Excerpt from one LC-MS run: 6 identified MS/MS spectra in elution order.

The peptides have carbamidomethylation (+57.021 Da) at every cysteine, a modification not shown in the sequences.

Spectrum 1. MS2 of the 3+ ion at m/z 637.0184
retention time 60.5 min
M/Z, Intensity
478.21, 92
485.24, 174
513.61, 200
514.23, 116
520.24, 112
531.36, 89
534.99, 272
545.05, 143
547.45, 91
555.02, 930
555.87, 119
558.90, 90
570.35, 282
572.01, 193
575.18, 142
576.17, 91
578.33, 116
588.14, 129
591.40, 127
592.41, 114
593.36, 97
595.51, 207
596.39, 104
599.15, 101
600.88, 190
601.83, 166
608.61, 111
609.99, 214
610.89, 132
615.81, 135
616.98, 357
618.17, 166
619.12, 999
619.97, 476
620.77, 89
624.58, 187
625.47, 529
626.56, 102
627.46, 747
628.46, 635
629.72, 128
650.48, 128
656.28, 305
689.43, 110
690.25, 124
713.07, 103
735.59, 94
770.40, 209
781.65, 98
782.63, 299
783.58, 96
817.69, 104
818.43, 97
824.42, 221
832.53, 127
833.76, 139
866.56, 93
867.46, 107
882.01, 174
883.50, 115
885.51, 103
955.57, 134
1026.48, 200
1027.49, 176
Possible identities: {"LEGIESQVVALNGNPQLK": "fairly confident"}
Theoretical neutral mass: 1908.0316 Da
Bonds covered: 7 of 17
Explained peaks: b9²⁺ or y9²⁺ at 478.21, y4 at 485.24, b11²⁺ at 570.35, y5 at 599.15, b12²⁺ at 627.46, y6 at 656.28, b14²⁺ at 713.07, y7 at 770.40, b17²⁺ at 882.01, y8 at 883.50, b9 at 955.57, b10 at 1026.48

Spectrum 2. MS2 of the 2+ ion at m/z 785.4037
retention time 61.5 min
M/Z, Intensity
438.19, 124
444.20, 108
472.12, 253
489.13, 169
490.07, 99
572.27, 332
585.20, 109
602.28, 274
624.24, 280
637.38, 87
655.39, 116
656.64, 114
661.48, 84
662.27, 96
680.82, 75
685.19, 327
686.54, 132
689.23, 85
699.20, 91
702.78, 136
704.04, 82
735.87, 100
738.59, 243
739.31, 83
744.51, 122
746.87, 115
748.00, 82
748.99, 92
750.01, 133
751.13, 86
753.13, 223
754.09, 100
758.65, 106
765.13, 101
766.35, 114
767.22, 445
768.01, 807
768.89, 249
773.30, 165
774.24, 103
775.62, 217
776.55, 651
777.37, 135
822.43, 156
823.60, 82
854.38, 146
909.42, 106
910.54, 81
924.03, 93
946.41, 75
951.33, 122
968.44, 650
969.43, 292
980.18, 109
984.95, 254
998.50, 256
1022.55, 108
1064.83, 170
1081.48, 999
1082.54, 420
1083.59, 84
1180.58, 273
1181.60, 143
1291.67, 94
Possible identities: {"FTIADLSHLPNADR": "fairly confident"}
Theoretical neutral mass: 1568.7947 Da
Bonds covered: 5 of 13
Explained peaks: y5 at 572.27, b6 or y12²⁺ at 661.48, y6 at 685.19, prec-H2O²⁺ at 776.55, y7 at 822.43, y7+i at 823.60, y8 at 909.42, b9 at 998.50, y9 at 1022.55

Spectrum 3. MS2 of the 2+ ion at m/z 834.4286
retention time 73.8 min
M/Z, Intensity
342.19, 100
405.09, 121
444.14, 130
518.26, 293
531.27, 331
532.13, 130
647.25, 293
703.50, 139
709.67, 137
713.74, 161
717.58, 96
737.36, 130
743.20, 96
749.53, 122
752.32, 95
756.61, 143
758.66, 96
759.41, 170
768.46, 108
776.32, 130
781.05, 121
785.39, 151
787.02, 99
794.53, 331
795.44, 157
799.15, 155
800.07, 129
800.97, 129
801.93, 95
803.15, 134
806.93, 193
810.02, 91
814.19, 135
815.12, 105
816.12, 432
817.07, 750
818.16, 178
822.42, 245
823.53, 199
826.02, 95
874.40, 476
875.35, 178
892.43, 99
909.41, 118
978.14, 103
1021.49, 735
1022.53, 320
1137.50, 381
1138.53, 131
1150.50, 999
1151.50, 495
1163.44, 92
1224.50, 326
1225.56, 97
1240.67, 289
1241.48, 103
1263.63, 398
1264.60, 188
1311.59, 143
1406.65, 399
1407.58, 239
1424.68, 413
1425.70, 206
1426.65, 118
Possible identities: {"GIAYIEFDDISSLPK": "confident"}
Theoretical neutral mass: 1666.8454 Da
Bonds covered: 11 of 14
Explained peaks: b4 at 405.09, y4 at 444.14, b5 at 518.26, y5 at 531.27, y5+i at 532.13, b6 at 647.25, y13²⁺ at 749.53, y7 at 759.41, b7-H2O at 776.32, y8 at 874.40, y8+i at 875.35, b8 at 909.41, y9 at 1021.49, y9+i at 1022.53, b10 at 1137.50, b10+i at 1138.53, y10 at 1150.50, y10+i at 1151.50, b11 at 1224.50, b11+i at 1225.56, y11 at 1263.63, y11+i at 1264.60, b12 at 1311.59, b13-H2O at 1406.65, b13-H2O+i at 1407.58, b13 at 1424.68, b13+i at 1425.70, y12 at 1426.65

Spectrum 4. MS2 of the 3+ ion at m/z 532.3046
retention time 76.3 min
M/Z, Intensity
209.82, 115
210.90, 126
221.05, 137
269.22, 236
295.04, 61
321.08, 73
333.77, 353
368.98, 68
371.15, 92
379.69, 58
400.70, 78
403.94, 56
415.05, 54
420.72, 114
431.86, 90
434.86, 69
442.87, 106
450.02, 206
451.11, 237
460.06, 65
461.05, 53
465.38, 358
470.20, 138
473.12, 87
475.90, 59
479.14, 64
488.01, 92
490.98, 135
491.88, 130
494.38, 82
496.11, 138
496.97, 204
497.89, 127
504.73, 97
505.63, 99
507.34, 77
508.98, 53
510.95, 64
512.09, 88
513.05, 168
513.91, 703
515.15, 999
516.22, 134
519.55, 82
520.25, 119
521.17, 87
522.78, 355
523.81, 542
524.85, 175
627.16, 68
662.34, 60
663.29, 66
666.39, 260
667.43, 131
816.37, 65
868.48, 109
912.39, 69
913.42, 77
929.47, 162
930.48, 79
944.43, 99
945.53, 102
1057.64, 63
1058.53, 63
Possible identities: {"VNM(ox)ILDNLPVVVPR": "fairly confident"}
Theoretical neutral mass: 1593.8912 Da
Bonds covered: 6 of 13
Explained peaks: y6²⁺ at 333.77, y3 at 371.15, b8²⁺ at 465.38, y4 at 470.20, y9²⁺ or b9-H2O²⁺ at 504.73, b9²⁺ at 513.91, b12²⁺ at 662.34, y6 at 666.39, y6+i at 667.43, b7 at 816.37, b8-NH3 at 912.39, b8 at 929.47, b8+i at 930.48

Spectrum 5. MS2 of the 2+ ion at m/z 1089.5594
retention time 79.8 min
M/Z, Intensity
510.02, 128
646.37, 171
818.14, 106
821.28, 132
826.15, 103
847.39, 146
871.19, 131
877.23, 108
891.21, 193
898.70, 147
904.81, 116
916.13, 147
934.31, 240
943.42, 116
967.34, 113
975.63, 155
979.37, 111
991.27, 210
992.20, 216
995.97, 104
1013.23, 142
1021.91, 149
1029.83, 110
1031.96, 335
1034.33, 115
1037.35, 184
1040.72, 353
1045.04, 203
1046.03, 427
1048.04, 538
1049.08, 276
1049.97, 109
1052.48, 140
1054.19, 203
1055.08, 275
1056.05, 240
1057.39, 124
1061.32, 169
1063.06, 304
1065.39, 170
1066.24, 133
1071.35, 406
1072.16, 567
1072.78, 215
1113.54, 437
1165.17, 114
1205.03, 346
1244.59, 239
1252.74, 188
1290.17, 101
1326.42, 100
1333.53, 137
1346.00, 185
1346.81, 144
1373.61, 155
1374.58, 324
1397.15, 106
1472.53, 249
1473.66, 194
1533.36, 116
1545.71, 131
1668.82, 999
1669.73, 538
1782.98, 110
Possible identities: {"SPPDIPVVEMPEDLALNVSR": "fairly confident"}
Theoretical neutral mass: 2177.1038 Da
Bonds covered: 5 of 19
Explained peaks: b9 at 934.31, y19²⁺ at 1046.03, b10 at 1065.39, b10+i at 1066.24, y10 at 1113.54, y11 at 1244.59, y12 at 1373.61, y15 at 1668.82, y15+i at 1669.73

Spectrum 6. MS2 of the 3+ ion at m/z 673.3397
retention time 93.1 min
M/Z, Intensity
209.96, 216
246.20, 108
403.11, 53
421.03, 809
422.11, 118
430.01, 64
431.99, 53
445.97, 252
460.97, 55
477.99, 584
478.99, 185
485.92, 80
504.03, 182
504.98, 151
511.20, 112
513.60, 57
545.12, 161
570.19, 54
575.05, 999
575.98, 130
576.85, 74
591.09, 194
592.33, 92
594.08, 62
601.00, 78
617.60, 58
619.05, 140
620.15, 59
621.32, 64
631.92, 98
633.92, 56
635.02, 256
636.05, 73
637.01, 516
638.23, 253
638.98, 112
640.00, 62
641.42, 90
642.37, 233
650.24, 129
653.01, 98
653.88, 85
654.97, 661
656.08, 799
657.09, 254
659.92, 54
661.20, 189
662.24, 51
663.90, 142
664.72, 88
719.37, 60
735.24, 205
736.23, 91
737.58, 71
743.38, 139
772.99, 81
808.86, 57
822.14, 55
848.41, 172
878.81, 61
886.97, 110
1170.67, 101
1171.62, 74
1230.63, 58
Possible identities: {"MNDIAPNLTSLIGEM(ox)VGAR": "fairly confident"}
Theoretical neutral mass: 2016.9972 Da
Bonds covered: 9 of 18
Explained peaks: y2 at 246.20, b9²⁺ at 485.92, b5 at 545.12, y11²⁺ at 575.05, y12²⁺ at 631.92, b6 or b12²⁺ at 642.37, y6-NH3 at 661.20, y6-NH3+i at 662.24, y7 at 735.24, y7+i at 736.23, y14²⁺ at 737.58, y15²⁺ at 772.99, b15²⁺ at 808.86, y8 at 848.41, y17²⁺ or b17²⁺ at 886.97, b11 at 1170.67, b11+i at 1171.62

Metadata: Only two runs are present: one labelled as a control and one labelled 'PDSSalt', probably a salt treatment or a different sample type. The sample was digested using trypsin. Frag. method: CID. MS2 resolution: low (0.5 m/z tolerance).